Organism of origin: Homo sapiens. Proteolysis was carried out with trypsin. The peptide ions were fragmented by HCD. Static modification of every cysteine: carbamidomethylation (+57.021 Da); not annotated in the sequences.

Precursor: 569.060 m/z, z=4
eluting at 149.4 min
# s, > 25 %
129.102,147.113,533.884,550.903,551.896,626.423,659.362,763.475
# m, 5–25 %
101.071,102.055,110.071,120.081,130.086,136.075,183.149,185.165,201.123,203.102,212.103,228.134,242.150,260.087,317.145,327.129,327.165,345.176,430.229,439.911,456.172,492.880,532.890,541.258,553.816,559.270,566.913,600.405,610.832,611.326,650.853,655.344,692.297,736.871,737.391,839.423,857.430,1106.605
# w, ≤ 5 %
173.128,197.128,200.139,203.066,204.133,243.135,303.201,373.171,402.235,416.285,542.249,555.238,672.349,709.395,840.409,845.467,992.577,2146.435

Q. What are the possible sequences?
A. {"TTNIELQGVPNDEVHPLLGVK": "99%"}

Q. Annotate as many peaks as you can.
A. Imm-Q (101.071); Imm-E (102.055); Imm-H (110.071); y1-H2O+ (129.102); y1-NH3+ (130.086); y1+ (147.113); internal VP (197.128); internal NI-CO (200.139); b2+ (203.102); internal PN (212.103); internal NI (228.134); internal LQ (242.150); internal IE (243.135); y3+ (303.201); b3+ (317.145); internal PND (327.129); a4+ (402.235); y4+ (416.285); b4+ (430.229); y12+++ (439.911); internal PNDE (456.172); b5-H2O+ (541.258); b5-NH3+ (542.249); y10++ (553.816); internal PNDEV (555.238); b5+ (559.270); y11++ (610.832); y6+ (626.423); y12-NH3++ (650.853); y12++ (659.362); b6+ (672.349); internal PNDEVH (692.297); y7+ (763.475); b8-H2O+ (839.423); b8-NH3+ (840.409); b8+ (857.430); y10+ (1106.605)

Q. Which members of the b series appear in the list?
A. b2, b3, b4, b5, b6 and b8.

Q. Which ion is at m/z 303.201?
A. Peak m/z 303.201 -> y3+: the last 3 residues (GVK), charge 1+.

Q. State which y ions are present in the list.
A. y1, y3, y4, y6, y7, y10, y11 and y12.